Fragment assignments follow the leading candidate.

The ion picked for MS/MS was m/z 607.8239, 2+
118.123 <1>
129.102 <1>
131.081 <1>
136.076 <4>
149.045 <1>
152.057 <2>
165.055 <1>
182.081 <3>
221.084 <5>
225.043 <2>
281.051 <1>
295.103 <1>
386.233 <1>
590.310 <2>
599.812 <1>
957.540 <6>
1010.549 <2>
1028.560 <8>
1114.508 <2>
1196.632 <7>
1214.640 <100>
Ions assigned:
957.540,y7
1010.549,b8
1214.640,parent
Top hit: QEARLRQQW
Conf.: probable, 90%
Other candidates: none found
Molecular formula: C52H83N19O15
Calculated monoisotopic mass: 1213.6316 Da
Precursor error: +1.4 ppm
Matched intensity: 70%
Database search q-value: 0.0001
Species: Homo sapiens
Order not fixed by the main ion series: Q1-E2, A3-Q8

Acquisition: The biological source of the sample is Homo sapiens. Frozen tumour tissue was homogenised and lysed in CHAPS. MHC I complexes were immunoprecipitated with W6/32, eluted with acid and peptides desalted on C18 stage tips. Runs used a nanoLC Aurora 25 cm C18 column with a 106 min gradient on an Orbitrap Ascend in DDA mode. Recorded for this sample: material: primary tumor tissue (sigmoid colon); clinical group: colon adenocarcinoma; extract: HLA class I peptides (W6/32 immunoprecipitation). Digestion: none; peptides measured without protease treatment. Instrument used: Orbitrap Ascend.